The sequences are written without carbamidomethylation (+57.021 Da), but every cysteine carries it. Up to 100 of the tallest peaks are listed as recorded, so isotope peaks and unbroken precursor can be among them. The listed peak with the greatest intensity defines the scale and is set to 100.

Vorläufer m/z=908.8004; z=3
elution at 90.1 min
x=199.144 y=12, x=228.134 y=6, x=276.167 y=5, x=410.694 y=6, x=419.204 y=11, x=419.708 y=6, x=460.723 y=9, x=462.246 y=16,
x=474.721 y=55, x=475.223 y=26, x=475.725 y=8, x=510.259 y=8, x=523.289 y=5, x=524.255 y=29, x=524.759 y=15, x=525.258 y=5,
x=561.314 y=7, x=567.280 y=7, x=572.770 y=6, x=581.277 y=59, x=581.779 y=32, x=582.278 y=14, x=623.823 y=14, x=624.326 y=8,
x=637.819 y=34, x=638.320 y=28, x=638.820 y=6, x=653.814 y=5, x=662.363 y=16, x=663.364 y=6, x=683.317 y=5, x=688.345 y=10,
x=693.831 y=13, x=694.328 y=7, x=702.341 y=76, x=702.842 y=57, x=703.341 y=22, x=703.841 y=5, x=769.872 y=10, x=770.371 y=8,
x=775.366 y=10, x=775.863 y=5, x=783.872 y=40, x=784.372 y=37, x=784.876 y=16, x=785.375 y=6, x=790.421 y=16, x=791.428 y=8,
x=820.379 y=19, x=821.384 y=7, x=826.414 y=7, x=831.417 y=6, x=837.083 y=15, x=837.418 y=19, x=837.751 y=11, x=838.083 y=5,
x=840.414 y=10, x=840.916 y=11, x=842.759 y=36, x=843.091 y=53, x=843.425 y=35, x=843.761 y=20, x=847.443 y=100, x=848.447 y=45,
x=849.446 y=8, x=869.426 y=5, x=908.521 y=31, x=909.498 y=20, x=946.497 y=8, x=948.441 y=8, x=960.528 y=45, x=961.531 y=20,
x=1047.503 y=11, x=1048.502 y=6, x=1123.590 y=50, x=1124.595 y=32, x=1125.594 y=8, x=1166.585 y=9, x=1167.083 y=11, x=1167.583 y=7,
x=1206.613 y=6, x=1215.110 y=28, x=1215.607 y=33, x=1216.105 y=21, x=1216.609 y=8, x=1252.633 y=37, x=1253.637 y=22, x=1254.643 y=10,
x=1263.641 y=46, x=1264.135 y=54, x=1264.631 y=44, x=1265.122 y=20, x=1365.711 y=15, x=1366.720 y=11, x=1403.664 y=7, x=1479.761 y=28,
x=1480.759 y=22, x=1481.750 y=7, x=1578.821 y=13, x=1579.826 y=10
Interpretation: VVPPGTGICHQVNLEYLGQTVWTR
Confidence: 0.99
Other possibilities: none close
Formula: C122H190N34O35S; Error: -2.2 ppm; Matched intensity: 51%; Backbone bonds with an ion: 15 of 23
Fragment matches:
199.144,b(2)
228.134,int(QV)
276.167,y(2)
462.246,y(3)
523.289,int(PPGTGI)
561.314,y(4)
662.363,y(5)
663.364,y(5) isotope
790.421,y(6)
791.428,y(6) isotope
842.759,y(22)+++
843.091,y(22)+++ isotope
843.425,y(22)+++ 2nd isotope
843.761,y(22)+++ 3rd isotope
847.443,y(7)
848.447,y(7) isotope
849.446,y(7) 2nd isotope
960.528,y(8)
961.531,y(8) isotope
1123.590,y(9)
1124.595,y(9) isotope
1125.594,y(9) 2nd isotope
1166.585,y(20)++
1167.083,y(20)++ isotope
1167.583,y(20)++ 2nd isotope
1215.110,y(21)++
1215.607,y(21)++ isotope
1216.105,y(21)++ 2nd isotope
1216.609,y(21)++ 3rd isotope
1252.633,y(10)
1253.637,y(10) isotope
1254.643,y(10) 2nd isotope
1263.641,y(22)++
1264.135,y(22)++ isotope
1264.631,y(22)++ 2nd isotope
1365.711,y(11)
1366.720,y(11) isotope
1479.761,y(12)
1480.759,y(12) isotope
1481.750,y(12) 2nd isotope
1578.821,y(13)
1579.826,y(13) isotope

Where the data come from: Source organism: Methylocystis hydrogenophila. The sample: strain: SC2; material: cells. Digestion protease: trypsin. Instrument: Q Exactive.